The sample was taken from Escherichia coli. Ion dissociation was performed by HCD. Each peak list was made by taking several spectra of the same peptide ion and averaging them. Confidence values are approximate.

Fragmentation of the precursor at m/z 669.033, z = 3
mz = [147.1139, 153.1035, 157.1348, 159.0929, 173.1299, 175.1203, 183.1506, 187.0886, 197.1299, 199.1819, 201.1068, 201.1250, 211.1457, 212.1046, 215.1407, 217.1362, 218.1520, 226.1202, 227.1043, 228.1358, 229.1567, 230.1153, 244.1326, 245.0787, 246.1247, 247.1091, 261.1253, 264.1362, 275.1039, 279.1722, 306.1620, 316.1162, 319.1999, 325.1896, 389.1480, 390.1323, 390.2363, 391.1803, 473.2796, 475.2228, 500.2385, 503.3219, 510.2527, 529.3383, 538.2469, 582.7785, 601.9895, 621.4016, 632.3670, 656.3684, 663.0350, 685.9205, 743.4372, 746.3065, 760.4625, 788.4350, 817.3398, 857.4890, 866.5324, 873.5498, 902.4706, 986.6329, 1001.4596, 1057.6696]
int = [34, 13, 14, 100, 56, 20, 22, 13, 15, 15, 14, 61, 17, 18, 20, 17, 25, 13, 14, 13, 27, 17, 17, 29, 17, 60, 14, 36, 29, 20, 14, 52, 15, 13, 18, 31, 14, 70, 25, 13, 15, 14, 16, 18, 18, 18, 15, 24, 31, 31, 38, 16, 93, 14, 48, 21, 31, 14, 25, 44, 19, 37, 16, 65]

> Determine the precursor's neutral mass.
From (m/z − 1.00728) × 3 we get 2004.077 Da.

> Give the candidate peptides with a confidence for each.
{"QYDIN[Deamidated]EAIALLKELATAK": "99%"}

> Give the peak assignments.
mz,ion
147.1139,y1
218.1520,y2
319.1999,y3
390.2363,y4
503.3219,y5
632.3670,y6
760.4625,y7
873.5498,y8
986.6329,y9
1057.6696,y10
529.3383,y10(2+)
621.4016,y12(2+)
685.9205,y13(2+)
743.4372,y14(2+)
857.4890,y16(2+)
201.1250,y2-17
275.1039,b2-17
389.1480,b3-18
390.1323,b3-17
746.3065,b6-18
817.3398,b7-18
1001.4596,b9-18
264.1362,a2
663.0350,p-18(3+)
226.1202,ATA-18 internal
244.1326,ATA internal
245.0787,N[Deamidated]E internal
316.1162,N[Deamidated]EA internal

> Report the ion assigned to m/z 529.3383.
The identity of the m/z 529.3383 peak is y10(2+): the last 10 residues (ALLKELATAK), charge 2+.

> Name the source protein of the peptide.
Large ribosomal subunit protein uL1 (rplA, P0A7L0), residues 20 to 37.

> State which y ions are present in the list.
y1, y2, y3, y4, y5, y6, y7, y8, y9, y10, y12, y13, y14 and y16.